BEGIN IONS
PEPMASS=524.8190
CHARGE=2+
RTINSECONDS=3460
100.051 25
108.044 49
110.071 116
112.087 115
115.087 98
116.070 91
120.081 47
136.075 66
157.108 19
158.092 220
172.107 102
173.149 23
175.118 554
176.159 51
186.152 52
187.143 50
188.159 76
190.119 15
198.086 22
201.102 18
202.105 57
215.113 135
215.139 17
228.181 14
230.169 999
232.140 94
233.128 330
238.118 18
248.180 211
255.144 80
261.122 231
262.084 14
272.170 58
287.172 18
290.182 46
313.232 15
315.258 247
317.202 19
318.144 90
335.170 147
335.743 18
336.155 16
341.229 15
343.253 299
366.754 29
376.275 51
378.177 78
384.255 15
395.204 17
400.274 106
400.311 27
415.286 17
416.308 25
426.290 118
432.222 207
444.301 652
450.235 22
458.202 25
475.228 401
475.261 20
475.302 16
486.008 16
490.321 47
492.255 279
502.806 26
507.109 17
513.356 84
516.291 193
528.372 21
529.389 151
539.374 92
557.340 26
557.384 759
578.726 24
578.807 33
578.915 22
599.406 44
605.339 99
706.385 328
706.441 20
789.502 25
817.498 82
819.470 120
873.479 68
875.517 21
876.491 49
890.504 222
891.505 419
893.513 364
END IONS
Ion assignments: 112.087: imm R-NH3, 136.075: imm Y, 157.108: y1-H2O, 158.092: y1-NH3, 175.118: y1, 187.143: int TI-CO, 215.113: y2-NH3, 215.139: int TI, 230.169: intact tag, 232.140: y2, 233.128: int PY-CO, 238.118: y4-NH3(2+), 261.122: int PY, 315.258: a1, 318.144: int PYG, 343.253: b1, 378.177: y3-NH3, 395.204: y3, 416.308: a2, 426.290: b2-H2O, 444.301: b2, 475.228: y4-NH3, 492.255: y4, 529.389: a3, 539.374: b3-H2O, 557.384: b3, 605.339: y5, 706.385: y6, 789.502: a5, 817.498: b5
Interpretation: (tmt)-ITIPYGR - 0.99
PTMs: a TMT 6/10/11-plex tag on the N-terminus; Chemical formula: C46[13C]4H82N11[15N]O12; Monoisotopic mass: 1047.6280 Da; Precursor mass error: -4.3 ppm; Share of listed intensity explained: 63%; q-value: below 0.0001; Protein match: Nuclear RNA export factor 1 (Nxf1, Q99JX7); Precursor neutral mass: 1047.623 Da

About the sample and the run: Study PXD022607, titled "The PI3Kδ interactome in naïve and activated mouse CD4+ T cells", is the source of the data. Sample origin: Mus musculus. Recorded for this sample: material: CD4+ T cell blasts; extract: streptavidin affinity purification; mixed: p110δ-AviTag vs control pull-down, unstimulated vs TCR-stimulated. The protease here was trypsin. Fragmentation was carried out by HCD, with Q Exactive Plus as the instrument.